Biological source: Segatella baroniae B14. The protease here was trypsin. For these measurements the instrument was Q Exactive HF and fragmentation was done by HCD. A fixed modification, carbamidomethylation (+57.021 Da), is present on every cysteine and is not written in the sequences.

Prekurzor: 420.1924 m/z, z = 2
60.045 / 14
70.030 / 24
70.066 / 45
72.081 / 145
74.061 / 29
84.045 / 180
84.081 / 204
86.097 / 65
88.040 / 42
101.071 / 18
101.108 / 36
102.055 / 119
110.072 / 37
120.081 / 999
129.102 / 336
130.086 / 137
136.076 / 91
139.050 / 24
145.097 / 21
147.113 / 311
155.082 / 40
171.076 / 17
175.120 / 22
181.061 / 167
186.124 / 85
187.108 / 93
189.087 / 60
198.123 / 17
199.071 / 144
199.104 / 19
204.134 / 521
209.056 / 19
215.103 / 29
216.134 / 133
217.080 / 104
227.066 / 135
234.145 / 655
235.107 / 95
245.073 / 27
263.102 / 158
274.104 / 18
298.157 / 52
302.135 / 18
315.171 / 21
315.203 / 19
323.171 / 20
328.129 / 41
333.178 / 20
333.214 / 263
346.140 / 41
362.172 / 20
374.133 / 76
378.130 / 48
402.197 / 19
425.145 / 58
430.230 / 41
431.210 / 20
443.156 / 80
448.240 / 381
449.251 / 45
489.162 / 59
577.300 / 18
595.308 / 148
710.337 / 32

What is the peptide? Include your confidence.
EDFDVSK, probability 0.99

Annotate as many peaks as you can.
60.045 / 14 S immonium
70.030 / 24 none
70.066 / 45 none
72.081 / 145 V immonium
74.061 / 29 none
84.045 / 180 E-H2O immonium
84.081 / 204 K-NH3 immonium
86.097 / 65 none
88.040 / 42 D immonium
101.071 / 18 none
101.108 / 36 K immonium
102.055 / 119 a1
110.072 / 37 none
120.081 / 999 F immonium
129.102 / 336 y1-H2O
130.086 / 137 y1-NH3
136.076 / 91 none
139.050 / 24 none
145.097 / 21 none
147.113 / 311 y1
155.082 / 40 none
171.076 / 17 none
175.120 / 22 none
181.061 / 167 none
186.124 / 85 none
187.108 / 93 int(VS)
189.087 / 60 none
198.123 / 17 none
199.071 / 144 none
199.104 / 19 none
204.134 / 521 none
209.056 / 19 none
215.103 / 29 int(DV)
216.134 / 133 y2-H2O
217.080 / 104 a2
227.066 / 135 b2-H2O
234.145 / 655 y2
235.107 / 95 int(DF-CO)
245.073 / 27 none
263.102 / 158 int(DF)
274.104 / 18 none
298.157 / 52 y5++
302.135 / 18 int(DVS)
315.171 / 21 none
315.203 / 19 y3-H2O
323.171 / 20 none
328.129 / 41 none
333.178 / 20 none
333.214 / 263 y3
346.140 / 41 none
362.172 / 20 int(FDV)
374.133 / 76 b3-H2O
378.130 / 48 int(DFD)
402.197 / 19 none
425.145 / 58 none
430.230 / 41 y4-H2O
431.210 / 20 y4-NH3
443.156 / 80 none
448.240 / 381 y4
449.251 / 45 none
489.162 / 59 b4-H2O
577.300 / 18 y5-H2O
595.308 / 148 y5
710.337 / 32 y6

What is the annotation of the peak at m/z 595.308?
That's y5 at m/z 595.308, in other words the last 5 residues (FDVSK), charge 1+.

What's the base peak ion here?
The peak at m/z 120.081 is assigned to F immonium, which represents the immonium ion of phenylalanine.

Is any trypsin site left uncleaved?
Missed cleavages: none.